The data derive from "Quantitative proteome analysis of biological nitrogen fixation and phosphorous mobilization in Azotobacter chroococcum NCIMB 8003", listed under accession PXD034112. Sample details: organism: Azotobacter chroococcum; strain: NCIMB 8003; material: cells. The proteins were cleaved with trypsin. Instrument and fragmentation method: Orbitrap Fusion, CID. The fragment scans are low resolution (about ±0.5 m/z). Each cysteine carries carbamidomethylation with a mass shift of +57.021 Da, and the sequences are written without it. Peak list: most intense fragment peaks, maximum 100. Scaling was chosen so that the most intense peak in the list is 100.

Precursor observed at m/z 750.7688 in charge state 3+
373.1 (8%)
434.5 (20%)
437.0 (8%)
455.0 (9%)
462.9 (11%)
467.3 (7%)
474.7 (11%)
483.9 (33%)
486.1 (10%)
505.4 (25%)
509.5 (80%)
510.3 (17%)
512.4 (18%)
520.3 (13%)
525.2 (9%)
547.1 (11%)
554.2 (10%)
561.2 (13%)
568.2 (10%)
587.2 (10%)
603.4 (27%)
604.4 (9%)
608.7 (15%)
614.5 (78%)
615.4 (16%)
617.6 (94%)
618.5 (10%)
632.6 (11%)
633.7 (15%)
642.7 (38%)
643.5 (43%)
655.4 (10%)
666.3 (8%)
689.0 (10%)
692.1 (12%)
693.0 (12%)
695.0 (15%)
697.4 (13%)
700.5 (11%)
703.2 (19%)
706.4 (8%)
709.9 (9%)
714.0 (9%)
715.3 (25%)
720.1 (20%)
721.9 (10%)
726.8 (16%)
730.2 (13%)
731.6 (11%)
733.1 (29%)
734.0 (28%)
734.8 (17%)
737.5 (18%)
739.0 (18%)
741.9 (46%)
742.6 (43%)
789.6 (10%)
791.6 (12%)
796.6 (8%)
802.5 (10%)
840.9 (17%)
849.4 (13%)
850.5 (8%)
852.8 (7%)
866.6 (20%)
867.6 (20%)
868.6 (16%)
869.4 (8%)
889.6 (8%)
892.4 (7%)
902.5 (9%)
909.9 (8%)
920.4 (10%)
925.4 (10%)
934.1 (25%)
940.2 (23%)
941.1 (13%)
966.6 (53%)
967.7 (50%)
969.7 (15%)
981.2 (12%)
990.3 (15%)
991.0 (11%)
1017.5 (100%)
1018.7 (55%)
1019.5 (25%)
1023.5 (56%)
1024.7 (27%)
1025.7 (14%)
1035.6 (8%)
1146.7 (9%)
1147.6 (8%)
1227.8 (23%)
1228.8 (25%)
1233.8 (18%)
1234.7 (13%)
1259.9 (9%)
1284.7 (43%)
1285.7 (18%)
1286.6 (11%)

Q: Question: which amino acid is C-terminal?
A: Arginine (R).

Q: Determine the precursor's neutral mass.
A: Neutral mass: 2249.285 Da; formula: (m/z − 1.00728) × 3.

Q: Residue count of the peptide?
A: Peptide length = 21 residues.

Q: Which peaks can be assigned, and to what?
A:
y4 520.3
y7 +DTL 849.4
y9 +PA 1017.5
y9^2 509.5
y11^2 +PL 614.5
y12 +G 1284.7
y12^2 642.7
y19^2 991.0
b8 867.6
b8^2 434.5
b9 +V 966.6
b9^2 483.9
b10 +G 1023.5
b10^2 512.4
b12 +PL 1233.8
b12^2 617.6
b13^2 +P 666.3
b19^2 990.3
y8-H2O 902.5
y9 iso1 1018.7
b10 iso1 1024.7
b12 iso1 1234.7
y12 iso1 1285.7

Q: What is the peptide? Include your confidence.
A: LRGEGLQLVGPLPADTLFTPR (99%)

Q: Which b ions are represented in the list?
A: b8, b9, b10, b12, b13 and b19.

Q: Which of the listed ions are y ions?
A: y4, y7, y9, y11, y12 and y19.

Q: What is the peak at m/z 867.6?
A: It is b8 at m/z 867.6: the first 8 residues (LRGEGLQL), charge 1+.

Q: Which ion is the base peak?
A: m/z 1017.5 is labelled y9, which refers to the last 9 residues (PADTLFTPR), charge 1+.